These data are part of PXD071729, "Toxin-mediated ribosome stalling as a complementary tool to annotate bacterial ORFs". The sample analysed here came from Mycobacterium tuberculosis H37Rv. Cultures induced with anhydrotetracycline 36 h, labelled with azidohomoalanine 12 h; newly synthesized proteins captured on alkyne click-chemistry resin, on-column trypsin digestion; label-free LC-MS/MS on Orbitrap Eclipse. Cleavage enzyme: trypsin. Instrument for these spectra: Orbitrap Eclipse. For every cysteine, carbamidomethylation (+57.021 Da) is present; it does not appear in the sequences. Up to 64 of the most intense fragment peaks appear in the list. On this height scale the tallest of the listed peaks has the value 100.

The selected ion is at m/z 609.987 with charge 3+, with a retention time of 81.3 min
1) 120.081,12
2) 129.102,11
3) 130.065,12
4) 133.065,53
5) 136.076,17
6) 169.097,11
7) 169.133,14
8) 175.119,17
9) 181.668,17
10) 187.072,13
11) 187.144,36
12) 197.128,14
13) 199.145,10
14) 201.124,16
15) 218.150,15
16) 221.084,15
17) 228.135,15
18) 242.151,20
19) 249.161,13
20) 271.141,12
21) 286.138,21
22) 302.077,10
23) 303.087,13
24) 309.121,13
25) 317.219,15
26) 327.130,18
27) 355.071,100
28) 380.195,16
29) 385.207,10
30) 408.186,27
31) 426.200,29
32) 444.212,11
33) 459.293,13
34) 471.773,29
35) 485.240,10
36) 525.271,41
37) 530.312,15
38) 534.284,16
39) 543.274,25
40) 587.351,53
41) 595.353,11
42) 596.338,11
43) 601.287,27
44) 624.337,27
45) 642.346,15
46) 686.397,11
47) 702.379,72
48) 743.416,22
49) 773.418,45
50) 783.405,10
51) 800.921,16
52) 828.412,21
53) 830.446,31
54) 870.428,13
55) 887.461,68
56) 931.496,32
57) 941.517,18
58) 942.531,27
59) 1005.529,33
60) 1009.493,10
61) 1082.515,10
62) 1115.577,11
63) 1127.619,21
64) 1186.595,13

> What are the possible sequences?
#1 EGASVVVADINADGAAAVAK (confident, 99%)

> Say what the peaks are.
mz,ion
702.379,y8
887.461,y10
587.351,y7
773.418,y9
525.271,b6-H2O
426.200,b5-H2O
624.337,b7-H2O
543.274,b6
828.412,b9
286.138,internal-VAD
327.130,b4-H2O
201.124,y2-NH3
218.150,y2
642.346,b7
317.219,y3
870.428,y10-NH3
1186.595,y13
459.293,y5
187.072,b2
271.141,internal-GAAA
129.102,y1-H2O
444.212,b5
1115.577,y12
385.207,internal-VVAD
Probably co-isolated: AAVLASGMPVTSGGVQLNR/3 at m/z 610.00, with y1 175.119, b3 242.151, y6 686.397, y7 743.416, y8 830.446, y9 931.496, y11 1127.619